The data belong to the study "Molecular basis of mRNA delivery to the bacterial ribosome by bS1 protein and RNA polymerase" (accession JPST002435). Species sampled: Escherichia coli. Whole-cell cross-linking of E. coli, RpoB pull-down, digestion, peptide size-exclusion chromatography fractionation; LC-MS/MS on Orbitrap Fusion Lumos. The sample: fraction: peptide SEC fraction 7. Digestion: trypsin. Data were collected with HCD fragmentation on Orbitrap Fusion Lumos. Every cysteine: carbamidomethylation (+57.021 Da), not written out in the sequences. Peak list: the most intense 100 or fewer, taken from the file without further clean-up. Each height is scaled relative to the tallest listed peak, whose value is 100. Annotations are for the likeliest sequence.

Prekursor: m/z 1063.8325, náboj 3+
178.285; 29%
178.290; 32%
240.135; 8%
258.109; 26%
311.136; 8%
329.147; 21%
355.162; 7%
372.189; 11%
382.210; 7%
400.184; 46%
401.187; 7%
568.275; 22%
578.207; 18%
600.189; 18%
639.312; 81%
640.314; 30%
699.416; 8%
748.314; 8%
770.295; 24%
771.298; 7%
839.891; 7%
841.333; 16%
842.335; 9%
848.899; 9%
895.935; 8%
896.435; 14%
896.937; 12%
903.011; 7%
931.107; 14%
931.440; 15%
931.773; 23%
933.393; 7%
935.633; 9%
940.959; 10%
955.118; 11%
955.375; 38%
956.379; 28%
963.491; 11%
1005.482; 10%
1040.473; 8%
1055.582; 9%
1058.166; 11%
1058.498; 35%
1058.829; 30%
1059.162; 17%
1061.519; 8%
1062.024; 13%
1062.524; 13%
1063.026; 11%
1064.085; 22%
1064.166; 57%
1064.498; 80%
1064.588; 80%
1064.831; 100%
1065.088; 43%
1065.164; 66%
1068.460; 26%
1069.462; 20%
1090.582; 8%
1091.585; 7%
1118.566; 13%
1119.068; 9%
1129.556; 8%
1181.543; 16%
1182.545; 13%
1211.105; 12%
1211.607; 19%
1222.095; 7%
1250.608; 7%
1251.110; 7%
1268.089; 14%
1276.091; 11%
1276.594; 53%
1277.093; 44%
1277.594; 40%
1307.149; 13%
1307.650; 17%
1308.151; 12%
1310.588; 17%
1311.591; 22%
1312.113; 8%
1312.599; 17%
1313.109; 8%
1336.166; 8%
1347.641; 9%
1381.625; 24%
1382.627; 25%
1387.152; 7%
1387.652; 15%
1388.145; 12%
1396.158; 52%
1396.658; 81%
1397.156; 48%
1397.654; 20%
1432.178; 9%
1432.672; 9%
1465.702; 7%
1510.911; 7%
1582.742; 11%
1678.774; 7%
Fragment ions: 240.14 -> int(APA) | 258.11 -> int(AGE) | 311.14 -> b4-H2O | 329.15 -> b4 | 355.16 -> int(GEAP) | 372.19 -> a5 | 400.18 -> b5 | 401.19 -> b5 M+1 | 568.28 -> b7 | 600.19 -> y6 | 639.31 -> b8 | 640.31 -> b8 M+1 | 770.30 -> y8 | 771.30 -> y8 M+1 | 841.33 -> y9 | 842.34 -> y9 M+1 | 955.38 -> y10 | 956.38 -> y10 M+1 | 963.49 -> b11 | 1058.17 -> precursor-NH3+++ | 1058.50 -> precursor-NH3+++ M+1 | 1058.83 -> precursor-NH3+++ M+2 | 1059.16 -> precursor-NH3+++ M+3 | 1068.46 -> y11 | 1069.46 -> y11 M+1 | 1181.54 -> y12 | 1182.55 -> y12 M+1 | 1310.59 -> y13 | 1311.59 -> y13 M+1 | 1312.60 -> y13 M+2 | 1381.63 -> y14 | 1382.63 -> y14 M+1 | 1678.77 -> b19-NH3
Interpretation: AAGEAPAAPQVTAEDASASLAELLNAGLGGSDNE, carrying a sodium ion in place of a proton (+21.982 Da) at an undetermined site
Estimated probability: 0.90
Source protein: DNA-directed RNA polymerase subunit beta' (rpoC, P0A8T8)
Position in protein: 1374-1407
Taxon: Escherichia coli
Measured neutral mass: 3188.476 Da